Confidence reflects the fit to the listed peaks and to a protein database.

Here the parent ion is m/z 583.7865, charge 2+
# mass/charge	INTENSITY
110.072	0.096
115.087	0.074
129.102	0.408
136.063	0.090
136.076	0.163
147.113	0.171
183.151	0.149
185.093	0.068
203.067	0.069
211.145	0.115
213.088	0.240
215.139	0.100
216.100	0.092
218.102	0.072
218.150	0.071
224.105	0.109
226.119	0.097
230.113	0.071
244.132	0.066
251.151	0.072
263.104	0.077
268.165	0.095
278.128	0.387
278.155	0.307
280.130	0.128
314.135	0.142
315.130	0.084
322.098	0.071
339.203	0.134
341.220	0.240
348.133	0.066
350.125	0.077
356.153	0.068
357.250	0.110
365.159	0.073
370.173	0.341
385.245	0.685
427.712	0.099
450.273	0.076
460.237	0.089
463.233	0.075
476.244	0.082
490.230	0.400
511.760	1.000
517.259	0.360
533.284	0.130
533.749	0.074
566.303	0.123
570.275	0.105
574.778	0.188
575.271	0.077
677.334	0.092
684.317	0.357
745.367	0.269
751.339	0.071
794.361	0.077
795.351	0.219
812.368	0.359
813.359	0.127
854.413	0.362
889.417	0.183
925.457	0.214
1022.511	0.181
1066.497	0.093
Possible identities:
- GSPLQGHPDMK	high, 99%
Modifications: none | Chemical formula: C49H79N15O16S | Mass error: +3.0 ppm | Matched intensity: 44% | Backbone bonds with an ion: 7 of 10 | Measured neutral mass: 1165.558 Da | Specificity: one end was not made by the enzyme | Residues the ladder does not order: G1-S2, G6-H7, P8-D9
Ion assignments: imm H (110.072), y1-H2O+ (129.102), y1+ (147.113), b3-H2O+ (224.105), y2+ (278.155), int PLQ (339.203), y8++ (463.233), y4+ (490.230), y9++ (511.760), int PLQGH (533.284), p-H2O++ (574.778), p-NH3++ (575.271), b7+ (677.334), y6+ (684.317), y7-H2O+ (794.361), y7-NH3+ (795.351), y7+ (812.368), b9+ (889.417), y8+ (925.457), y9+ (1022.511)

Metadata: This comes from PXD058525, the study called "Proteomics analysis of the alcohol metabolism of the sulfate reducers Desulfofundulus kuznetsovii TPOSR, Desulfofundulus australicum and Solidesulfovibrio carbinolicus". Sample details: organism: Desulfofundulus kuznetsovii; strain: TPOSR; material: cells; genotype: wild type; treatment: electron donor: butanol; dose: 5 mM; medium: sulfate basal medium with cobalt and vitamin B12; time: mid-exponential phase; setting: 55 °C. The peptides come from proteins digested with trypsin. Spectra were acquired by HCD fragmentation; the instrument was Orbitrap Exploris 480.